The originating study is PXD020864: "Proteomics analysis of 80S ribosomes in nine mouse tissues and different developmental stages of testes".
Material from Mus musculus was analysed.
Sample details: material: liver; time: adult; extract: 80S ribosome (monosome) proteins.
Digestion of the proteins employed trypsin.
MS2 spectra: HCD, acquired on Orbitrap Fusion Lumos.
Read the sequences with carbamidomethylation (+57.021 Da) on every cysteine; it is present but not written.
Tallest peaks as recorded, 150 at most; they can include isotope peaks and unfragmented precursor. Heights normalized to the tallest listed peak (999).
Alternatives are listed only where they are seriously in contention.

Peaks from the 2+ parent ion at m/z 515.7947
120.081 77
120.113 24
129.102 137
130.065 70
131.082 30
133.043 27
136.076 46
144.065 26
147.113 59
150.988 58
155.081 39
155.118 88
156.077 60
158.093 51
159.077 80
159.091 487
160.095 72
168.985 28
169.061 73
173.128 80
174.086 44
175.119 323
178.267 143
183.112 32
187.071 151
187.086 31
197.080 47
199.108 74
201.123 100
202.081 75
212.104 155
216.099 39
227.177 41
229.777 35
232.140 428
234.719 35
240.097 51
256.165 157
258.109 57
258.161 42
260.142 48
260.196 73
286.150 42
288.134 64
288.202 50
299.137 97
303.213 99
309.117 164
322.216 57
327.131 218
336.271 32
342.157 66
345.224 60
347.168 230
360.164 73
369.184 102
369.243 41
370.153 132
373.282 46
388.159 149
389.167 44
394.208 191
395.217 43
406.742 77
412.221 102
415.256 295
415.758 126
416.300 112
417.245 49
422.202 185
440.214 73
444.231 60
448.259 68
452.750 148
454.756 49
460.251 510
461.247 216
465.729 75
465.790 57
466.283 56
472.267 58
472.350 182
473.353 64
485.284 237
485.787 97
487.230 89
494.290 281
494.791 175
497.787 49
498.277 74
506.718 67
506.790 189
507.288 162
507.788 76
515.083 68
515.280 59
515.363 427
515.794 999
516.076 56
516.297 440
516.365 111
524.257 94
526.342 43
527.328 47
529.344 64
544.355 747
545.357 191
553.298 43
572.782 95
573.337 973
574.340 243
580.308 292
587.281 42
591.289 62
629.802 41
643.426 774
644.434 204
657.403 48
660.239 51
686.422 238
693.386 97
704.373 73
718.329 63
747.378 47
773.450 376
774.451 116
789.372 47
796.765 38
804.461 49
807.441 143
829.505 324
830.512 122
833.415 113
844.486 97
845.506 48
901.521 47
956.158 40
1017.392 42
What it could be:
* (carb)-GTWVQLKR | 0.80
Neutral mass: 1029.575 Da
Ions assigned: y1-NH3+ (158.09) | immonium W (159.09) | immonium W 13C (160.10) | a2+ (174.09) | y1+ (175.12) | b2+ (202.08) | y2+ (303.21) | y5++ (322.22) | a3+ (360.16) | b3-H2O+ (370.15) | b3+ (388.16) | y6-NH3++ (406.74) | y6++ (415.26) | y6++ 13C (415.76) | y3+ (416.30) | b4+ (487.23) | precursor-H2O++ (506.79) | precursor-H2O++ 13C (507.29) | precursor-H2O++ 13C2 (507.79) | precursor++ (515.79) | precursor++ 13C (516.30) | y4-H2O+ (526.34) | y4-NH3+ (527.33) | y4+ (544.36) | y4+ 13C (545.36) | y5+ (643.43) | y5+ 13C (644.43) | y6+ (829.51) | y6+ 13C (830.51)